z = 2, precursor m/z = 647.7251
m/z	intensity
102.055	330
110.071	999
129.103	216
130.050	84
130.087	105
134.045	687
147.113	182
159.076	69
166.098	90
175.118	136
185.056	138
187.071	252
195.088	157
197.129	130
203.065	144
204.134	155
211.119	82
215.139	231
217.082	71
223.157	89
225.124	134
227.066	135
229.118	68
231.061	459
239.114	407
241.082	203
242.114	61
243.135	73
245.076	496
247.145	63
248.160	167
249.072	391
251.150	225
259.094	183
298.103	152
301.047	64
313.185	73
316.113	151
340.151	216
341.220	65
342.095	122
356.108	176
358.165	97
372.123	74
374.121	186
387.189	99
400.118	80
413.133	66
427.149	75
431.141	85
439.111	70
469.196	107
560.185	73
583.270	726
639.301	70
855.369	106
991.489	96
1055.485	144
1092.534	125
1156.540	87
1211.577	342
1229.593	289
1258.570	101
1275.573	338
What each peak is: 134.045 y1, 249.072 y2, 243.135 b2, 358.165 b3, 231.061 y2-H2O, 225.124 b2-H2O, 340.151 b3-H2O, 469.196 b4-H2O, 102.055 a1, 215.139 a2, 298.103 int(EEG-H2O), 316.113 int(EEG), 356.108 int(DEE-H2O), 374.121 int(DEE), 431.141 int(DEEG)
Top candidate: ELDEEGEEDDD, high, 90%
Error: -0.9 ppm
Intensity explained: 29%
Organism: Danio rerio

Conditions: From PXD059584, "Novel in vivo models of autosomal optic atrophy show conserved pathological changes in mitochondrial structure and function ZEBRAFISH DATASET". Derived from Danio rerio. Sample conditions: material: larval heads. The digestion used trypsin. Acquisition was done on Q Exactive. Peaks come from MaxQuant's processed lists, in which most multiply charged fragments are given as 1+.